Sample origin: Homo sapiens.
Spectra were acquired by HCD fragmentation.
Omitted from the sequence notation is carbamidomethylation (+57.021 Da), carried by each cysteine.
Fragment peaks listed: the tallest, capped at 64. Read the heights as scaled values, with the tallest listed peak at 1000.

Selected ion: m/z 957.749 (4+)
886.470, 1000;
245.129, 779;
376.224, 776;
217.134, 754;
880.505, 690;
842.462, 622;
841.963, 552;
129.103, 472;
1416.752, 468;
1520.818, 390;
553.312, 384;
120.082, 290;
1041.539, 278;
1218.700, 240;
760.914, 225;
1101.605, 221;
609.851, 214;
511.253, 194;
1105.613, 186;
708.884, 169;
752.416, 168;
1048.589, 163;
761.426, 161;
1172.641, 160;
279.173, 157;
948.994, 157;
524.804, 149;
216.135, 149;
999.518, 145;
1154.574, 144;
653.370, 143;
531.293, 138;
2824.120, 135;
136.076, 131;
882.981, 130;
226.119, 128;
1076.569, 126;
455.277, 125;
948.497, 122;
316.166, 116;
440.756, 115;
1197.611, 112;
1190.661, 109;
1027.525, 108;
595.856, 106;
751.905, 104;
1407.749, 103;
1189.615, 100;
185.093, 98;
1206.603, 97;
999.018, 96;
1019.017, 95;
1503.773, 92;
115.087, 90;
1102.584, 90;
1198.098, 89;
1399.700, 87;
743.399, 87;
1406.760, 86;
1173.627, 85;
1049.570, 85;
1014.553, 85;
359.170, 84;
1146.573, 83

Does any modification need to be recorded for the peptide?
Nope.

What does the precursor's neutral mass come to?
With 1.00728 as the proton mass, (m/z − 1.00728) × 4 = 3826.967 Da.

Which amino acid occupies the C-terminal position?
Leucine or isoleucine, written L/I.

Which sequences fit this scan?
LGQRPLSQPAGISTNPFMTGPSSSPFASKPPTTNPFL
P(correct): 0.99

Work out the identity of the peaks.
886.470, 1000 y_8;
245.129, 779 internal PF;
376.224, 776 y_3;
217.134, 754 internal PF-CO;
880.505, 690 b_8;
842.462, 622 ?;
841.963, 552 ?;
129.103, 472 ?;
1416.752, 468 y_13;
1520.818, 390 b_15;
553.312, 384 b_11++;
120.082, 290 Imm-F;
1041.539, 278 ?;
1218.700, 240 b_12;
760.914, 225 b_15++;
1101.605, 221 y_10;
609.851, 214 b_12++;
511.253, 194 internal PPTTN;
1105.613, 186 b_11;
708.884, 169 y_13++;
752.416, 168 ?;
1048.589, 163 b_10;
761.426, 161 ?;
1172.641, 160 y_11;
279.173, 157 y_2;
948.994, 157 b_18++ 13C;
524.804, 149 b_10++;
216.135, 149 internal SK;
999.518, 145 b_19++ 13C;
1154.574, 144 y_22++;
653.370, 143 b_13++;
531.293, 138 internal PFASK;
2824.120, 135 ?;
136.076, 131 ?;
882.981, 130 b_17++;
226.119, 128 internal QP;
1076.569, 126 ?;
455.277, 125 b_4;
948.497, 122 b_18++;
316.166, 116 internal PFA;
440.756, 115 b_8++;
1197.611, 112 b_24-H2O++;
1190.661, 109 ?;
1027.525, 108 b_20++;
595.856, 106 ?;
751.905, 104 b_15-H2O++;
1407.749, 103 ?;
1189.615, 100 ?;
185.093, 98 internal PS;
1206.603, 97 b_24++;
999.018, 96 b_19++;
1019.017, 95 b_20-NH3++;
1503.773, 92 y_14;
115.087, 90 ?;
1102.584, 90 ?;
1198.098, 89 b_24-NH3++;
1399.700, 87 ?;
743.399, 87 y_14-H2O++;
1406.760, 86 b_14;
1173.627, 85 ?;
1049.570, 85 ?;
1014.553, 85 y_9;
359.170, 84 internal NPF;
1146.573, 83 ?

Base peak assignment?
m/z 886.470 corresponds to y_8, i.e. the last 8 residues (PPTTNPFL), charge 1+.

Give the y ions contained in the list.
y2, y3, y8, y9, y10, y11, y13, y14 and y22.

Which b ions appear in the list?
b4, b8, b10, b11, b12, b13, b14, b15, b17, b18, b19, b20 and b24.

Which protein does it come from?
Arf-GAP domain and FG repeat-containing protein 2 (AGFG2, O95081), residues 445 to 481.